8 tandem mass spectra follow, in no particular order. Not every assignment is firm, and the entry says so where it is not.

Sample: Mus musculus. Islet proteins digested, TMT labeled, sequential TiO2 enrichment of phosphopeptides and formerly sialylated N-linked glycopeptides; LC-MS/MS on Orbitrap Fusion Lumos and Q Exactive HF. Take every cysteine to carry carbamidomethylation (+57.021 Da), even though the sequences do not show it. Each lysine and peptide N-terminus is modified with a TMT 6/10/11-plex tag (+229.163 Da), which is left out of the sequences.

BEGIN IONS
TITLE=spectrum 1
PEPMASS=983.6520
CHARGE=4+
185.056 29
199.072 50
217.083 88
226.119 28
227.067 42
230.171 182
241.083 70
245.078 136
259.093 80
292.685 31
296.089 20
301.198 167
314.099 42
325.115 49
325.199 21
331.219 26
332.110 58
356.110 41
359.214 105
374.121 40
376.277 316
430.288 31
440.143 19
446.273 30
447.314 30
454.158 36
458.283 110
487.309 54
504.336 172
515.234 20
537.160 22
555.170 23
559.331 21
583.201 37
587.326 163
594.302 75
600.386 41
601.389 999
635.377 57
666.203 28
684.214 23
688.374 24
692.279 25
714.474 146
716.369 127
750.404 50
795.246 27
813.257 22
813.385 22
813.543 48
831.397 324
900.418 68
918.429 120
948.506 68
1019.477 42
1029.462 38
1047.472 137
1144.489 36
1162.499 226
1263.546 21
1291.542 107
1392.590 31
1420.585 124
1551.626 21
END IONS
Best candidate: EVEEDSEDEEMSEDEDDS[Phospho]S[Phospho]GEEEVVIPQK
ID confidence: 0.35
Close rivals: EVEEDSEDEEMS[Phospho]EDEDDS[Phospho]SGEEEVVIPQK - 0.30; EVEEDSEDEEMS[Phospho]EDEDDSS[Phospho]GEEEVVIPQK - 0.30
Positional isomers that this scan does not fully resolve.
Peaks accounted for under the best match:
y1	376.277
y2	504.336
y3	601.389
y3²⁺	301.198
y4	714.474
y5	813.543
b1	359.214
b2	458.283
b3	587.326
b4	716.369
b5	831.397
b6	918.429
b7	1047.472
b8	1162.499
b9	1291.542
b10	1420.585
b11	1551.626
y2-NH3	487.309
y3-NH3²⁺	292.685
b5-H2O	813.385
b6-H2O	900.418
b7-H2O	1029.462
b8-H2O	1144.489
a1	331.219
a2	430.288
a3	559.331
a4	688.374
a7	1019.477
a9	1263.546
a10	1392.590
int. SE-H2O	199.072
int. SE	217.083
int. PQ	226.119
int. ED-H2O	227.067
int. EE-H2O	241.083
int. ED	245.078
int. EE	259.093
int. EDS-H2O	314.099
int. EDS	332.110
int. EED-H2O	356.110
int. EED	374.121
intact tag	230.171

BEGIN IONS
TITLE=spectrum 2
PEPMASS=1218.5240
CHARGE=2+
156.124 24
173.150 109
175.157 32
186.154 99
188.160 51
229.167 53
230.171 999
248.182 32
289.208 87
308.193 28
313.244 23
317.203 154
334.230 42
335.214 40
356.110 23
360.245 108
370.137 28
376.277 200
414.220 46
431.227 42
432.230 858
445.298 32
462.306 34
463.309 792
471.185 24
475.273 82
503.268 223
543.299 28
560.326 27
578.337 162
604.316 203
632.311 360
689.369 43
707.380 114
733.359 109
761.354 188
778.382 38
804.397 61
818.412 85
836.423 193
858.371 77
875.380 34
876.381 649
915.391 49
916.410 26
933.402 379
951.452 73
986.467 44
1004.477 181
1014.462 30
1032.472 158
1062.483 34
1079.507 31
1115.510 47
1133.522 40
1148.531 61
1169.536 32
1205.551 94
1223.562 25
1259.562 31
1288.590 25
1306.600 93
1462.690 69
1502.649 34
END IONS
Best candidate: SDAEEDGVTGS[Phospho]QDEEDSK
ID confidence: 0.90
Close rivals: SDAEEDGVT[Phospho]GSQDEEDSK - 0.10
Positional isomers that this scan does not fully resolve.
Modifications: phosphorylation on S11
Peaks accounted for under the best match:
y1	376.277
y2	463.309
y3	578.337
y4	707.380
y5	836.423
y6	951.452
y7	1079.507
b1	317.203
b2	432.230
b3	503.268
b4	632.311
b5	761.354
b6	876.381
b7	933.402
b8	1032.472
b9	1133.522
y2-H2O	445.298
y3-H2O	560.326
y4-H2O	689.369
y5-H2O	818.412
y7-NH3	1062.483
y8-H3PO4	1148.531
y9-H3PO4	1205.551
y10-H3PO4	1306.600
y12-H3PO4	1462.690
b2-H2O	414.220
b6-H2O	858.371
b7-H2O	915.391
b8-H2O	1014.462
b9-H2O	1115.510
b11-H3PO4	1259.562
b13-H3PO4	1502.649
a1	289.208
a3	475.273
a4	604.316
a5	733.359
a8	1004.477
precursor-H3PO4²⁺	1169.536
intact tag	230.171
b7-H2O isotope	916.410

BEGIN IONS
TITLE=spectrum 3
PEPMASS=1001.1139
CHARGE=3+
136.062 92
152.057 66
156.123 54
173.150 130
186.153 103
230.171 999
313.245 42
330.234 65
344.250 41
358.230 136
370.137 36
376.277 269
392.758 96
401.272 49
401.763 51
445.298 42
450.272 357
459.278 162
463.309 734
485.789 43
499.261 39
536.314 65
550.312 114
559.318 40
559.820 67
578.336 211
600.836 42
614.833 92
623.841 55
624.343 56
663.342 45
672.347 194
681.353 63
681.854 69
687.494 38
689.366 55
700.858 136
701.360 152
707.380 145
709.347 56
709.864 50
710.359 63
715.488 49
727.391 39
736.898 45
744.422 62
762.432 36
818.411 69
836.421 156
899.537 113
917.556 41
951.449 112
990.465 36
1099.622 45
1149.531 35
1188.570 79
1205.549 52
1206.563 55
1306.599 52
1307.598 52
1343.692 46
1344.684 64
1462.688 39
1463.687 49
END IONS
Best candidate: QKS[Phospho]DAEEDGVTGS[Phospho]QDEEDSK
ID confidence: 0.85
Close rivals: QKS[Phospho]DAEEDGVT[Phospho]GSQDEEDSK - 0.10
Positional isomers that this scan does not fully resolve.
Modifications: phosphorylation on S3 and phosphorylation on S13
Peaks accounted for under the best match:
y1	376.277
y2	463.309
y3	578.336
y4	707.380
y5	836.421
y6	951.449
b1	358.230
b2	715.488
b4²⁺	499.261
y2-H2O	445.298
y4-H2O	689.366
y5-H2O	818.411
y9-H3PO4	1205.549
y10-H3PO4	1306.599
y12-H3PO4	1462.688
b3-H3PO4²⁺	392.758
b4-H3PO4	899.537
b4-H3PO4²⁺	450.272
b5-H3PO4²⁺	485.789
b6-H3PO4	1099.622
b6-H3PO4²⁺	550.312
b7-H3PO4²⁺	614.833
b8-H3PO4	1343.692
b8-H3PO4²⁺	672.347
b9-H3PO4²⁺	700.858
a1	330.234
a2	687.494
intact tag	230.171
b9-H3PO4²⁺ isotope	701.360
y9-H3PO4 isotope	1206.563
y10-H3PO4 isotope	1307.598
b8-H3PO4 isotope	1344.684
y12-H3PO4 isotope	1463.687

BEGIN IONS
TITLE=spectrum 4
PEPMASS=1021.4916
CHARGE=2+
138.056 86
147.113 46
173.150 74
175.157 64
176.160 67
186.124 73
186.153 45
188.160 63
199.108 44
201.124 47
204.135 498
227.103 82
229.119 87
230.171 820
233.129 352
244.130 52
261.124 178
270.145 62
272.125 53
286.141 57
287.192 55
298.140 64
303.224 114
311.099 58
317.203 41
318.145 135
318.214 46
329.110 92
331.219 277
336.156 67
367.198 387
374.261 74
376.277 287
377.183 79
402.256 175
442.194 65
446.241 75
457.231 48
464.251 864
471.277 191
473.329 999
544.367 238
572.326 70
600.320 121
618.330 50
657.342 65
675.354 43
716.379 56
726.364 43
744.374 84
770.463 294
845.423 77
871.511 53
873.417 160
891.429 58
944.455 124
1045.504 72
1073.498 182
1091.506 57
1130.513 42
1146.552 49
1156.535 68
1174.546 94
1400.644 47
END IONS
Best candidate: TASEGS[Phospho]EAETPEAPK
ID confidence: 0.80
Close rivals: TAS[Phospho]EGSEAETPEAPK - 0.15; TASEGSEAET[Phospho]PEAPK - 0.05
Positional isomers that this scan does not fully resolve.
Peaks accounted for under the best match:
y1	376.277
y2	473.329
y3	544.367
y5	770.463
y6	871.511
b1	331.219
b2	402.256
b4	618.330
b5	675.354
b3-H2O	471.277
b4-H2O	600.320
b5-H2O	657.342
b6-H3PO4	744.374
b7-H3PO4	873.417
b8-H3PO4	944.455
b9-H3PO4	1073.498
b10-H3PO4	1174.546
b12-H3PO4	1400.644
a1	303.224
a2	374.261
int. PEA	298.140
intact tag	230.171

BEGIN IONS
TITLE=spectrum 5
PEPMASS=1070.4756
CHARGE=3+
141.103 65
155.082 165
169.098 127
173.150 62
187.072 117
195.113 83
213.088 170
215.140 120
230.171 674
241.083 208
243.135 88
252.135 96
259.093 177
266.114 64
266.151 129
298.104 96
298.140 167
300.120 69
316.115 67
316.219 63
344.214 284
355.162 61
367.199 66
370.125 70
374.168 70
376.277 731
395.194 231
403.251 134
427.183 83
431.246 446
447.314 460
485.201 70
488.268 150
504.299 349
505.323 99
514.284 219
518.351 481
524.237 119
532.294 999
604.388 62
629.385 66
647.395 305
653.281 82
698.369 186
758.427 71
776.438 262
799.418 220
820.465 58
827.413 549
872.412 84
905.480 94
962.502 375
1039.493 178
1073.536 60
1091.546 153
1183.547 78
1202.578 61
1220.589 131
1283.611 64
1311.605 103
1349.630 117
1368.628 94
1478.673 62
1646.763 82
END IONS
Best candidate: NSTPS[Phospho]EPDSGQGPPAEEEEGEEEAAK
ID confidence: 0.90
Close rivals: NST[Phospho]PSEPDSGQGPPAEEEEGEEEAAK - 0.10
Positional isomers that this scan does not fully resolve.
Modifications: phosphorylation on S5
Peaks accounted for under the best match:
y1	376.277
y2	447.314
y3	518.351
y4	647.395
y5	776.438
y6	905.480
y7	962.502
y8	1091.546
y9	1220.589
y10	1349.630
y11	1478.673
y13	1646.763
y14²⁺	872.412
b1	344.214
b2	431.246
b3	532.294
y4-H2O	629.385
y5-H2O	758.427
y8-H2O	1073.536
y9-H2O	1202.578
b3-H2O	514.284
b5-H3PO4	698.369
b6-H3PO4	827.413
b8-H3PO4	1039.493
b10-H3PO4	1183.547
b11-H3PO4	1311.605
b12-H3PO4	1368.628
a1	316.219
a2	403.251
a3	504.299
int. PA-CO	141.103
int. GP	155.082
int. PA	169.098
int. EG	187.072
int. PP	195.113
int. PD	213.088
int. EE-H2O	241.083
int. GPP	252.135
int. EE	259.093
int. PPA	266.151
int. EEG-H2O	298.104
int. PAE	298.140
int. PDS	300.120
int. EEG	316.115
int. PPAE	395.194
int. PAEE	427.183
int. PDSGQ	485.201
int. PPAEE	524.237
int. PPAEEE	653.281
intact tag	230.171

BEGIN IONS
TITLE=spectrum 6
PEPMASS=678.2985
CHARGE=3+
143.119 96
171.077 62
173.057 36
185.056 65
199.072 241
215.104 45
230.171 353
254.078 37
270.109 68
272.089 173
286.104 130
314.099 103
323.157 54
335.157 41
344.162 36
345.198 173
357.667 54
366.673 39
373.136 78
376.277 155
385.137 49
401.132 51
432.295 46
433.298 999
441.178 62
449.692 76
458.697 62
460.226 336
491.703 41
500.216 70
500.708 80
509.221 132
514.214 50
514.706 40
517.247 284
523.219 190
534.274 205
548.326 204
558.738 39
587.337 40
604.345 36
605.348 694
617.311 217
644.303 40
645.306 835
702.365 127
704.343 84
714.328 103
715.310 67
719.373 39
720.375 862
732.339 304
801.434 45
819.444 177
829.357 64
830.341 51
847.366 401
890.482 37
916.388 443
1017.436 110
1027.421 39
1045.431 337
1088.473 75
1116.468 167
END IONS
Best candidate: DDGQS[Phospho]DSQ[Deamidated]AVDGDGK
ID confidence: 0.99
Close rivals: none found
Modifications: phosphorylation on S5 and deamidation on Q8
Peaks accounted for:
y1	376.277
y2	433.298
y3	548.326
y4	605.348
y5	720.375
y6	819.444
y7	890.482
b1	345.198
b2	460.226
b3	517.247
b4	645.306
y4-H2O	587.337
y5-H2O	702.365
y6-H2O	801.434
b5-H3PO4	714.328
b6-H3PO4	829.357
b7-H3PO4	916.388
b8-H3PO4	1045.431
b9-H3PO4	1116.468
a4	617.311
int. DG	173.057
int. VD	215.104
intact tag	230.171

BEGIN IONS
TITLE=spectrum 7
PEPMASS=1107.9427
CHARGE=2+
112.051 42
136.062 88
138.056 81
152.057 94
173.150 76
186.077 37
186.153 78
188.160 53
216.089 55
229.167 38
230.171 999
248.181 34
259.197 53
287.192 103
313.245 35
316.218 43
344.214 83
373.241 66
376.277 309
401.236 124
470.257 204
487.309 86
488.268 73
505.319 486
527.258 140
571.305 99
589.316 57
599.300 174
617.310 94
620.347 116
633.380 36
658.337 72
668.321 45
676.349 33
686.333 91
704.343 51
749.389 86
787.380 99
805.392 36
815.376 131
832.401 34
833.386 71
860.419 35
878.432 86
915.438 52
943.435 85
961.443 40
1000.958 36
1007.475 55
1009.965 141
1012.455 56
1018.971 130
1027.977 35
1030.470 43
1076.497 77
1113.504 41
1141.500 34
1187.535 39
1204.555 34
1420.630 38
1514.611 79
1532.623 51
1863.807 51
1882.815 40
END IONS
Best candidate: GGGSES[Phospho]EQS[Phospho]EEEDEK
ID confidence: 0.95
Close rivals: GGGS[Phospho]ESEQS[Phospho]EEEDEK - 0.05
Positional isomers that this scan does not fully resolve.
Modifications: phosphorylation on S6 and phosphorylation on S9
Peaks accounted for under the best match:
y1	376.277
y2	505.319
y3	620.347
y4	749.389
y5	878.432
y6	1007.475
b1	287.192
b2	344.214
b3	401.236
b4	488.268
b5	617.310
y2-H2O	487.309
y5-H2O	860.419
y7-H3PO4	1076.497
y8-H3PO4	1204.555
b4-H2O	470.257
b5-H2O	599.300
b6-H3PO4	686.333
b7-H3PO4	815.376
b8-H3PO4	943.435
a1	259.197
a2	316.218
a3	373.241
a5	589.316
intact tag	230.171

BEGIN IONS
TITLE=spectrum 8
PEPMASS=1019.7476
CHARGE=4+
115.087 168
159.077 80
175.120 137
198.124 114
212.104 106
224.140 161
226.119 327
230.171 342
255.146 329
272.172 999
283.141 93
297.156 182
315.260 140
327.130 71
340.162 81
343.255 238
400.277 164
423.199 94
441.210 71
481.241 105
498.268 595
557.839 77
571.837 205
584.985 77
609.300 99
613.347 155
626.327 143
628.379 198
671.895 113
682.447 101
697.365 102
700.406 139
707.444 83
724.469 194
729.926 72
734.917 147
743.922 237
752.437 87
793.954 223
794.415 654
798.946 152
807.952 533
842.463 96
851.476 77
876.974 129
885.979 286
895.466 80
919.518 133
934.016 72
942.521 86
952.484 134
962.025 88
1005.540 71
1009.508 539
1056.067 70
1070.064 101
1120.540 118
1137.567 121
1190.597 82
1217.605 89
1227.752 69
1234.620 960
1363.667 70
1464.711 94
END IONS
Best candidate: LGPARPPSHLSGS[Phospho]QSSLGSEAGTGATEPQGGTPAQPEPR
ID confidence: 0.35
Close rivals: LGPARPPSHLSGSQS[Phospho]SLGSEAGTGATEPQGGTPAQPEPR - 0.30; LGPARPPSHLSGSQSS[Phospho]LGSEAGTGATEPQGGTPAQPEPR - 0.25
Positional isomers that this scan does not fully resolve.
Peaks accounted for under the best match:
y1	175.120
y2	272.172
y4	498.268
y5	626.327
y6	697.365
y7	794.415
y8	895.466
y9	952.484
y10	1009.508
y11	1137.567
y12	1234.620
y13	1363.667
y14	1464.711
b1	343.255
b2	400.277
b5	724.469
b9²⁺	571.837
b10²⁺	628.379
b11²⁺	671.895
b12²⁺	700.406
y2-NH3	255.146
y4-NH3	481.241
y5-NH3	609.300
y11-NH3	1120.540
y12-NH3	1217.605
b5-NH3	707.444
b13-H3PO4²⁺	734.917
b14-H3PO4²⁺	798.946
b15-H3PO4²⁺	842.463
b16-H3PO4²⁺	885.979
b17-H3PO4²⁺	942.521
a1	315.260
int. GT	159.077
int. PQ-CO	198.124
int. PQ	226.119
int. PQG	283.141
int. PAQ	297.156
int. PQGG	340.162
int. PQGGT	441.210
intact tag	230.171